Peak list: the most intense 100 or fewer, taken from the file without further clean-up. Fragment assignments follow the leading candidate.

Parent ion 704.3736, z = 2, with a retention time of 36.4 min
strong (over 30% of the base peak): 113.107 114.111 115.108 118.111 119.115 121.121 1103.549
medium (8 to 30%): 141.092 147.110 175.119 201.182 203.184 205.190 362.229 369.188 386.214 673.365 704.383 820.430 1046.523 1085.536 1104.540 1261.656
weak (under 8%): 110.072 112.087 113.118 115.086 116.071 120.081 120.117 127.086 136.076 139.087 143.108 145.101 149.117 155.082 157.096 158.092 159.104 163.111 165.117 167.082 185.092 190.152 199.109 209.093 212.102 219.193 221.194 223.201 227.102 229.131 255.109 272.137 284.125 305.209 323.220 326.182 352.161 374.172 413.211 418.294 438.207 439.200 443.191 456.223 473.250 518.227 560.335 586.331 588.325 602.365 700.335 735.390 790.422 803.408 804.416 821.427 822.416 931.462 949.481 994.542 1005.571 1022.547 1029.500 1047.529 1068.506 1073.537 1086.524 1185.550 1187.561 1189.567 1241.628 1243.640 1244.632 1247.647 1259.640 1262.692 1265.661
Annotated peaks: 175.119: y1 +R, 386.214: y3 +PN, 473.250: y4 +S, 586.331: y5 +L, 673.365: y6 +S, 820.430: y7 +F, 949.481: y8 +E, 1046.523: y9 +P, 362.229: b1 +[iTRAQ8plex]-G, 588.325: b3 +PE, 735.390: b4 +F, 822.416: b5 +S, 1022.547: b7 +LS, 158.092: y1-NH3, 272.137: y2-NH3, 369.188: y3-NH3, 456.223: y4-NH3, 803.408: y7-NH3, 931.462: y8-H2O, 1029.500: y9-NH3, 804.416: b5-H2O, 560.335: a3, 704.383: p²⁺, 374.172: int(PEF), 112.087: imm R-NH3, 113.107: reporter, 113.118: reporter, 114.111: reporter, 115.108: reporter, 118.111: reporter, 119.115: reporter, 120.117: reporter, 121.121: reporter, 821.427: y7 isotope, 1047.529: y9 isotope
Proposed sequence: [iTRAQ8plex]-GPEFSLSPNR
Estimated probability: 99%
Chemical formula: C55[13C]7H98N17[15N]O19 | Precursor error: -9.5 ppm | Intensity explained: 63% | Cleavages seen: 8 of 9 | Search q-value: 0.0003 | Residues whose order the peaks leave open: P8-N9

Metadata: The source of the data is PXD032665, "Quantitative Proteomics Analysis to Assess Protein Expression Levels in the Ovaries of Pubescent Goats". Sampled organism(s): Capra hircus. Sample conditions: strain: Anhui white goat; material: ovary; itraq mix: prepubertal and pubertal ovaries. Peptides were generated by digestion with trypsin. Data acquired on Q Exactive HF.